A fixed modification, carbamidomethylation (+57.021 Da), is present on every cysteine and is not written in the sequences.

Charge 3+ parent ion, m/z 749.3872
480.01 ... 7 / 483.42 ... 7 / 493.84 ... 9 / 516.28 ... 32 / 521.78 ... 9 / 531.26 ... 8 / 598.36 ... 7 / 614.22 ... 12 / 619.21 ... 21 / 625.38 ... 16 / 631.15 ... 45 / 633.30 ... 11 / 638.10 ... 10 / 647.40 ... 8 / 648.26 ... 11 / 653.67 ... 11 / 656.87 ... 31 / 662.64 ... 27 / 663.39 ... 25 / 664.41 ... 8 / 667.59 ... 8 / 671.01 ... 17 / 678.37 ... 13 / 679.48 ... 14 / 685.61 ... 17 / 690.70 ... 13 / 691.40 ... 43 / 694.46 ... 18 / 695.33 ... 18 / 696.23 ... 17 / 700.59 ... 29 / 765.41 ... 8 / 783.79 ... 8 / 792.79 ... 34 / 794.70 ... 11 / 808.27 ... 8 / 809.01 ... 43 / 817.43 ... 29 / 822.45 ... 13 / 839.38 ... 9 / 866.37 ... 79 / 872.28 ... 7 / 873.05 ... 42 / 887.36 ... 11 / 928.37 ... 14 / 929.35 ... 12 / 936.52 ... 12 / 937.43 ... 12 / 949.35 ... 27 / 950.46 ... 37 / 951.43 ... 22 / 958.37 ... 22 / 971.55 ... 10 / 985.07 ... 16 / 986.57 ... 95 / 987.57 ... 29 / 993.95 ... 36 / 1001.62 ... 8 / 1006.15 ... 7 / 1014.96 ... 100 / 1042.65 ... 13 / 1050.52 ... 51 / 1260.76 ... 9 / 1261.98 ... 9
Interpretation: MNIDGRSLVPVDKSAFPSIAE
Confidence in the match: 90%
PTMs: none | Intensity explained: 40% | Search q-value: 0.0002 | Source protein: Enoyl-[acyl-carrier-protein] reductase, mitochondrial (etr1, Q10488) | Position in protein: 130-150 | Protein's organism: Schizosaccharomyces pombe | Observed mass: 2245.140 Da | Order not shown by the fragments: M1-G5, R6-V9, P10-A15, P17-S18
Annotated peaks: y5+ = 516.28; y12+ = 1260.76; y12++ = 631.15; b5+ = 531.26; b9+ = 986.57; b9++ = 493.84; b15++ = 792.79; b16++ = 866.37; b18++ = 958.37; b19++ = 1014.96; b20++ = 1050.52; b8+ or y17++ = 887.36; y9+ or b18-H2O++ = 949.35; b9+ 13C = 987.57

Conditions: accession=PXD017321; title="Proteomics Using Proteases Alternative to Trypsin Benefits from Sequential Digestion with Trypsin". The sample was prepared from Schizosaccharomyces pombe OY26. Sample details: strain: oy26; material: whole cell lysate; extract: in-gel digest with GluC. The proteins underwent Glu-C digestion. Spectra from LTQ Orbitrap Elite, fragmentation method CID. Fragment masses are of low resolution, good to about 0.5 m/z.